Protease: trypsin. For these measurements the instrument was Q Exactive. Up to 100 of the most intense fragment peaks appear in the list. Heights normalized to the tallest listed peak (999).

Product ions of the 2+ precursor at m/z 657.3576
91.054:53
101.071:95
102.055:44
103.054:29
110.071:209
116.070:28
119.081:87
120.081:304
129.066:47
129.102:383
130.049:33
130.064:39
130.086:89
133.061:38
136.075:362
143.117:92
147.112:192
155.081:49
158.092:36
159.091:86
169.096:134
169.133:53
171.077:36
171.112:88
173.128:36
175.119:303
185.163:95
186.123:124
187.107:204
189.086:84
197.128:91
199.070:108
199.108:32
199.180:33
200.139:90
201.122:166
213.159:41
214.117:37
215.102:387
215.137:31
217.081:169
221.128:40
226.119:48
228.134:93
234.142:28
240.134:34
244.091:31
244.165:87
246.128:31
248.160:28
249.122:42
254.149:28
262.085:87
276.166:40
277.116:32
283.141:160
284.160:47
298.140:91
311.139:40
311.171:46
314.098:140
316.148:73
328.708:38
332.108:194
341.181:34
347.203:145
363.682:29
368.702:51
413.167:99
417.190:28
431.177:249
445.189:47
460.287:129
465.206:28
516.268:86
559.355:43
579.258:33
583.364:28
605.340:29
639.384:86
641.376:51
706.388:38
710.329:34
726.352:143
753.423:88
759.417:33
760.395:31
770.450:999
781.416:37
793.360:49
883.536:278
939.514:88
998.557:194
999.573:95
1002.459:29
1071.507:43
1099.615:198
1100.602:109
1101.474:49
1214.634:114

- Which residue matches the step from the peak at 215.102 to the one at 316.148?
  The two peaks differ by 101.046; this matches threonine (T), residue mass 101.048.

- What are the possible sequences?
  VDTDINPVLATR
Confidence in the match: high

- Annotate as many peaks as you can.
  175.119 [y1], 276.166 [y2], 347.203 [y3], 460.287 [y4], 559.355 [y5], 328.708 [y6++], 770.450 [y7], 883.536 [y8], 998.557 [y9], 1099.615 [y10], 1214.634 [y11], 215.102 [b2], 316.148 [b3], 431.177 [b4], 158.092 [y1-NH3], 639.384 [y6-NH3], 753.423 [y7-NH3], 298.140 [b3-H2O], 413.167 [b4-H2O], 187.107 [a2], 311.171 [int. NPV], 314.098 [int. DTD-H2O], 332.108 [int. DTD], 445.189 [int. DTDI]